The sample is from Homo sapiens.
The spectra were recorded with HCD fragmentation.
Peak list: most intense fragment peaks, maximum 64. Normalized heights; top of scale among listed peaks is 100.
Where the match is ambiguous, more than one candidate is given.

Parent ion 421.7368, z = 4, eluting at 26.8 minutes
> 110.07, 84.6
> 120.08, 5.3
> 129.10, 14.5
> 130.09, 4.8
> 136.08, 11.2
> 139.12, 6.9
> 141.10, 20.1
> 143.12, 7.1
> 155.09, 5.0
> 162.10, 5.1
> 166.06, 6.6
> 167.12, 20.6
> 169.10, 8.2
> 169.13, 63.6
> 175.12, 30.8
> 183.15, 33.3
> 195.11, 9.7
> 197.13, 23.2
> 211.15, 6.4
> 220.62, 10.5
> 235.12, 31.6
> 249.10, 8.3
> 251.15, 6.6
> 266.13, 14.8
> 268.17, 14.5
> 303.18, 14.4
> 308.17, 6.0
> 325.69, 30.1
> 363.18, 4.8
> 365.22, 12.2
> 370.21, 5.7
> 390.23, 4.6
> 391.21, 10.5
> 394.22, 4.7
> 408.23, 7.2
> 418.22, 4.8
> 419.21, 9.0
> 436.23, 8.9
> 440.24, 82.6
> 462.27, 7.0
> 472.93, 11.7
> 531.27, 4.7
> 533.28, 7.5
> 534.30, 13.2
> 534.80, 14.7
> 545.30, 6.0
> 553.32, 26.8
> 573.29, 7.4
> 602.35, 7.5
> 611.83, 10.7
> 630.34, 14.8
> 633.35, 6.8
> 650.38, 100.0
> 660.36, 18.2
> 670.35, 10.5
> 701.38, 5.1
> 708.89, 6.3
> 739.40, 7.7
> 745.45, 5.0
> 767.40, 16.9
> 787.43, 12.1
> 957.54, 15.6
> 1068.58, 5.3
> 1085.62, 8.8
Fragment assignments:
175.12: y1
303.18: y2
440.24: y3
220.62: y3^2+
553.32: y4
650.38: y5
325.69: y5^2+
787.43: y6
394.22: y6^2+
957.54: y8
611.83: y10^2+
660.36: y11^2+
708.89: y12^2+
472.93: y12^3+
197.13: b2
268.17: b3
365.22: b4
462.27: b5
633.35: y5-17
1068.58: y9-17
169.13: a2
141.10: internal AP-28
167.12: internal PP-28
169.10: internal AP
183.15: internal PI-28
195.11: internal PP
211.15: internal PI
235.12: internal PH
251.15: internal LH
266.13: internal HQ
308.17: internal GLH
363.18: internal PHQ
436.23: internal HQGL
533.28: internal PHQGL
630.34: internal PPHQGL
670.35: internal PHQGLH
110.07: imm. H
Assignment: PVAPPHQGLHPIHQR, confident, 99%
Mods: none
Matched intensity: 79%
Bond coverage: 11 of 14
Protein: Spermatogenesis-associated protein 13 (SPATA13, Q96N96)
Residues: 600-614
Observed mass: 1682.918 Da
Order not shown by the fragments: P1-V2, H6-Q7, G8-L9